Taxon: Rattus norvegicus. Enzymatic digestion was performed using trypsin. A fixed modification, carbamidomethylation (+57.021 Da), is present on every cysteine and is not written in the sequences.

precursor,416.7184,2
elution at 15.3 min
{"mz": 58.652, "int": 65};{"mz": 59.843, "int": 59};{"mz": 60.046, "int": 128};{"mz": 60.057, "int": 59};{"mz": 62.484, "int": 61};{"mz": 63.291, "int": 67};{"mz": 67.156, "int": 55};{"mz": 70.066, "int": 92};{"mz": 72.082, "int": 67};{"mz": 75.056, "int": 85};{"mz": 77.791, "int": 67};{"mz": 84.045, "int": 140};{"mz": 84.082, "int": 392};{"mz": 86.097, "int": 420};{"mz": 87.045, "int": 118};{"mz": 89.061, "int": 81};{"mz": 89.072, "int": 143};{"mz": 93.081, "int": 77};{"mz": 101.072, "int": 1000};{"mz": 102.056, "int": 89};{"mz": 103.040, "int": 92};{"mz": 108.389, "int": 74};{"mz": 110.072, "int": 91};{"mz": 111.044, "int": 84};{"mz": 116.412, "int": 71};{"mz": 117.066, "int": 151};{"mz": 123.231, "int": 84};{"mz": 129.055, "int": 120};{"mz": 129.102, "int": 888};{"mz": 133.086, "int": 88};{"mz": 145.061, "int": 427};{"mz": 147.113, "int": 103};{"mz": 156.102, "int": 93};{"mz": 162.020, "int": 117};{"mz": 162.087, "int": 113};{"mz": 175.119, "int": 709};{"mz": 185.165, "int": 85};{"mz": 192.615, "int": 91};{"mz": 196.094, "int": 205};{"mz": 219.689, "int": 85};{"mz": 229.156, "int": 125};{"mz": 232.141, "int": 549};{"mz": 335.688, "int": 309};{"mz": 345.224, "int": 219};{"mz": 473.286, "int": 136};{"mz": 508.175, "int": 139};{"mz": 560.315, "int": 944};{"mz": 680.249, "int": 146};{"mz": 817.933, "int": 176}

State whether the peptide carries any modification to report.
Nope.

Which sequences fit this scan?
SGQSQLGR, 0.99

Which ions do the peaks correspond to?
60.046  a(1)
84.045  imm. Q-NH3
86.097  imm. L/I
101.072  imm. Q
117.066  a(2)
145.061  b(2)
175.119  y(1)
232.141  y(2)
335.688  y(6)-H2O++
345.224  y(3)
473.286  y(4)
560.315  y(5)

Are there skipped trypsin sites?
It has none.

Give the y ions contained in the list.
y1, y2, y3, y4 and y5.